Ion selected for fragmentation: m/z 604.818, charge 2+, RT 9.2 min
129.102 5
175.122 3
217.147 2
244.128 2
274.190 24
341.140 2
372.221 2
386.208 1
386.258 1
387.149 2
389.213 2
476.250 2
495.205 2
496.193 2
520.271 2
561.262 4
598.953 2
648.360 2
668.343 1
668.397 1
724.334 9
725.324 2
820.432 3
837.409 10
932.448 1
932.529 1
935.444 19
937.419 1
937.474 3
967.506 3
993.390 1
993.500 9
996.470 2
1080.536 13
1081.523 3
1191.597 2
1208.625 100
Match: KSGVIYGDDVR
Confidence in the match: near certain, 99%
Modified residues: none; Molecular formula: C52H85N15O18; Bond coverage: 8 of 10; Order not shown by the fragments: G3-V4, G7-D8
Explained peaks: 1208.625 (precursor), 274.190 (y2), 935.444 (b9), 1080.536 (y10), 837.409 (y7), 724.334 (y6), 993.500 (y9), 561.262 (y5), 175.122 (y1), 820.432 (b8), 244.128 (internal SGV), 372.221 (b4), 387.149 (internal GDDV), 389.213 (y3), 648.360 (b6)

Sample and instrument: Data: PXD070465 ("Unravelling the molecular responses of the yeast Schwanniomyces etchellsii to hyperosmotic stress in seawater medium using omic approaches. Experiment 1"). Sample conditions: organism: Schwanniomyces etchellsii; strain: CECT 11406; material: yeast cells. Proteins were subjected to digestion with trypsin. Acquisition instrument: TripleTOF 6600+.